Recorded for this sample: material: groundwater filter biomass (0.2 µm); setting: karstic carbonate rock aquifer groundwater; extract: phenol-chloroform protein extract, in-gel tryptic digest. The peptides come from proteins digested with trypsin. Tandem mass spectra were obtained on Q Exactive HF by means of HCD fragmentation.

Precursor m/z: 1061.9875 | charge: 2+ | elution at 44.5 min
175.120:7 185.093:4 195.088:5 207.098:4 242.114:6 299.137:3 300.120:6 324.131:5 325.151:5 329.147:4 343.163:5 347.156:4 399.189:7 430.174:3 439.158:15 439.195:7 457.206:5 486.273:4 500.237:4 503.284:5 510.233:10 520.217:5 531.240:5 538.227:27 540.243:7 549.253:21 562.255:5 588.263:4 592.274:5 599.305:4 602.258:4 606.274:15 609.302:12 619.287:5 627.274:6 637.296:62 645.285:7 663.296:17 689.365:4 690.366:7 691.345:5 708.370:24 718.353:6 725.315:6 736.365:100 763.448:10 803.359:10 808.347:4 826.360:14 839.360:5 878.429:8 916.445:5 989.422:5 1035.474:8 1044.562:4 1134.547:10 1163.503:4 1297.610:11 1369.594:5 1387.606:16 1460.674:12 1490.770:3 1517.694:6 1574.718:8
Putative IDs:
1) HGEDVVVPSDVYYGGPSGTTS (confidence 99%)
Mods: none | Elemental formula: C92H135N23O35 | Error: +5.3 ppm | Cleavages seen: 13 of 20 | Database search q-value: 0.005 | Precursor neutral mass: 2121.960 Da | Specificity: one end was not made by the enzyme | Order not shown by the fragments: H1-G2, P8-D10, P16-T19, T20-S21
What each peak is: y2+ 207.10; y6+ 549.25; y7+ 606.27; y8+ 663.30; y9+ 826.36; y10+ 989.42; y14+ 1387.61; b2+ 195.09; b3+ 324.13; b4+ 439.16; b5+ 538.23; b6+ 637.30; b7+ 736.37; b10+ 1035.47; b11+ 1134.55; b12+ 1297.61; b13+ 1460.67; b14+ 1517.69; b15+ 1574.72; y4-H2O+ 347.16; y6-H2O+ 531.24; y7-H2O+ 588.26; y8-H2O+ 645.29; y9-H2O+ 808.35; y14-H2O+ 1369.59; b5-H2O+ 520.22; b6-H2O+ 619.29; b7-H2O+ 718.35; a5+ 510.23; a6+ 609.30; a7+ 708.37; internal PS 185.09; internal GPS 242.11; internal GGPS 299.14; internal PSD 300.12; internal PSGT 343.16; internal VPSD 399.19; internal PSDVY 562.26; internal PSDVYY 725.32